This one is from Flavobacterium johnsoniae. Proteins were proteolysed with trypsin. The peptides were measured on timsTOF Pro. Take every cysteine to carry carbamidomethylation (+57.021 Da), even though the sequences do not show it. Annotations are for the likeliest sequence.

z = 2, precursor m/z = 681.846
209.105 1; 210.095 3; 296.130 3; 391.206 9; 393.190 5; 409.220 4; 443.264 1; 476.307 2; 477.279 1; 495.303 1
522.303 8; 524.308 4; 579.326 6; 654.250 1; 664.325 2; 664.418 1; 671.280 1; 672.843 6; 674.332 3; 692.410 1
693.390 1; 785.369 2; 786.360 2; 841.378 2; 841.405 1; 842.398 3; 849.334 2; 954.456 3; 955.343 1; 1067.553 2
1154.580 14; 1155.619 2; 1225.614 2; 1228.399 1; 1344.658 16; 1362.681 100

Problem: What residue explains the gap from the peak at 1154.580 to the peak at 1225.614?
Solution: Gap of 71.034 observed, consistent with residue mass 71.037 for alanine (A).

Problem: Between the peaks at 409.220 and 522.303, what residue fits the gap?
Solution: They sit 113.083 apart, and that matches leucine or isoleucine (L/I) (residue mass 113.084).

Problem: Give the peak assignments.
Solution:
m/z 393.190: y3 +SMR
m/z 671.280: y5 +YD
m/z 841.378: y7 +GL
m/z 954.456: y8 +L
m/z 1067.553: y9 +I
m/z 1154.580: y10 +S
m/z 1225.614: y11 +A
m/z 209.105: b2 +HA
m/z 296.130: b3 +S
m/z 409.220: b4 +I
m/z 522.303: b5 +L
m/z 579.326: b6 +G
m/z 692.410: b7 +L
m/z 654.250: y5-NH3
m/z 391.206: b4-H2O
m/z 672.843: prec-H2O^2
m/z 1362.681: prec

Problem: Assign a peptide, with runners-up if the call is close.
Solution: HASILGLYDSMR, confident

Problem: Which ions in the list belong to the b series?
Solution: b2, b3, b4, b5, b6 and b7.

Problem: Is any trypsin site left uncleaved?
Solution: It has none.

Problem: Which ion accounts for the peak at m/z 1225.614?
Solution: m/z 1225.614 is labelled y11, which refers to the last 11 residues (ASILGLYDSMR), charge 1+.